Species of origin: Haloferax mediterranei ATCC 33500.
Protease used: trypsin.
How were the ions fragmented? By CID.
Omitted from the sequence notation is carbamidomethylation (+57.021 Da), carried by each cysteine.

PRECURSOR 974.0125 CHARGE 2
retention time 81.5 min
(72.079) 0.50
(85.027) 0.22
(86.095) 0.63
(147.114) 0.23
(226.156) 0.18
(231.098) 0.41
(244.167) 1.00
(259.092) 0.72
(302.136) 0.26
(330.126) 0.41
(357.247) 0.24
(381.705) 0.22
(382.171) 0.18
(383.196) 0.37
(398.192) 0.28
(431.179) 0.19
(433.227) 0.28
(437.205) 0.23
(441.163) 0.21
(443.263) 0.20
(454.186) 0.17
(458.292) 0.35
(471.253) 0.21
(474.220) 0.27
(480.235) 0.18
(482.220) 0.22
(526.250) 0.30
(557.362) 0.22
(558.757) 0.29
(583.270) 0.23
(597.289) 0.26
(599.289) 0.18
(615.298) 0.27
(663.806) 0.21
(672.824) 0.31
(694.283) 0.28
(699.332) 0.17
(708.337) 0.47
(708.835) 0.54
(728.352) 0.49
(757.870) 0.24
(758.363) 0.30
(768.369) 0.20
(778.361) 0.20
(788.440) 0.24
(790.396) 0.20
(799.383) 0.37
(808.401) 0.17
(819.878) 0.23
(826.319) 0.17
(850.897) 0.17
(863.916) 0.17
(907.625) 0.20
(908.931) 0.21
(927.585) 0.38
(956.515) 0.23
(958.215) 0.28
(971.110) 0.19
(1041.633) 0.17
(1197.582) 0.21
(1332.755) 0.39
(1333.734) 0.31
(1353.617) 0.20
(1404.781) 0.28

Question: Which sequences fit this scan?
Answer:
1. EEITAAYQNGVLTVTLPK (prob. 0.90)

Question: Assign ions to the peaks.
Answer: 72.079 = imm. V, 86.095 = imm. L/I, 147.114 = y1, 226.156 = y2-H2O, 231.098 = a2, 244.167 = y2, 259.092 = b2, 357.247 = y3, 458.292 = y4, 526.250 = b5-H2O, 557.362 = y5, 597.289 = b6-H2O, 615.298 = b6, 778.361 = b7, 788.440 = y15²⁺, 927.585 = y9, 1041.633 = y10, 1332.755 = y12

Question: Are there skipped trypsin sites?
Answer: Zero missed sites.

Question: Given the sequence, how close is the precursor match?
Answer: The m/z calculates to 974.0253, so the error is -13.1 ppm.

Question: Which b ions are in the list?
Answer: b2, b6 and b7.